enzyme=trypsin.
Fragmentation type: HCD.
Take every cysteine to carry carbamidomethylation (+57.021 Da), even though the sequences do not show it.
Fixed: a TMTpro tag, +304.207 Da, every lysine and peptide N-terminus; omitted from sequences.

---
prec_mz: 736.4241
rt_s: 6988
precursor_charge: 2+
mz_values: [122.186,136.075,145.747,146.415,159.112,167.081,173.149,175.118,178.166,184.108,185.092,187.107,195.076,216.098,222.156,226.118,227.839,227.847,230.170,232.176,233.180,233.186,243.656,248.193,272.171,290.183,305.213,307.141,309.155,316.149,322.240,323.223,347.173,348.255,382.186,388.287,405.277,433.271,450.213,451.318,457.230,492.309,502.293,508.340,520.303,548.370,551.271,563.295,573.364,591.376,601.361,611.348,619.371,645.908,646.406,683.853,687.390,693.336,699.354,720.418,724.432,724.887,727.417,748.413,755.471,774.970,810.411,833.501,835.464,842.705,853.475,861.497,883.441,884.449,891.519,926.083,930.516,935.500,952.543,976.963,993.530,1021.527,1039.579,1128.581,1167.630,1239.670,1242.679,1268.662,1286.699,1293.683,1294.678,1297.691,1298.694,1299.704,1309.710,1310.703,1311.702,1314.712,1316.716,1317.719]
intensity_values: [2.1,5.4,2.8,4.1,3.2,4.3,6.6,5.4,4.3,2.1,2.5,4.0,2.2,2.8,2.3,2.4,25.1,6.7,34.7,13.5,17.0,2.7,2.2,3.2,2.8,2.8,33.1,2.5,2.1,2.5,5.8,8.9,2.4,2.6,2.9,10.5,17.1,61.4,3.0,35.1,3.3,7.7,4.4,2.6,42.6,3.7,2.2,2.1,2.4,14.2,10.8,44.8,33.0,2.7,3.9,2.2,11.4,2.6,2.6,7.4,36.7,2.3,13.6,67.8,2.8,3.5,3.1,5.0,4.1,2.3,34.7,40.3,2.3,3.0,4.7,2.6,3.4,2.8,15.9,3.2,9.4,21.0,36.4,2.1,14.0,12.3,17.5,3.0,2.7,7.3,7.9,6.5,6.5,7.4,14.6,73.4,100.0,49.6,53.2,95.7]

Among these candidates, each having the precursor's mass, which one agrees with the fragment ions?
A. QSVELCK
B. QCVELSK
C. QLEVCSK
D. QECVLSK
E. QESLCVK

The answer is QSVELCK, option A. Series b and y, matched ions: 12 for A, 4 for B, 4 for C, 4 for D and 4 for E.

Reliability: secure, 99%
Fragment ions: 451.318 -> y1 | 611.348 -> y2 | 724.432 -> y3 | 853.475 -> y4 | 952.543 -> y5 | 1039.579 -> y6 | 433.271 -> b1 | 520.303 -> b2 | 619.371 -> b3 | 748.413 -> b4 | 861.497 -> b5 | 1021.527 -> b6 | 835.464 -> y4-H2O | 502.293 -> b2-H2O | 601.361 -> b3-H2O | 405.277 -> a1 | 492.309 -> a2 | 591.376 -> a3 | 720.418 -> a4 | 833.501 -> a5 | 993.530 -> a6 | 727.417 -> precursor-H2O(2+) | 316.149 -> int(SVE) | 305.213 -> cleaved tag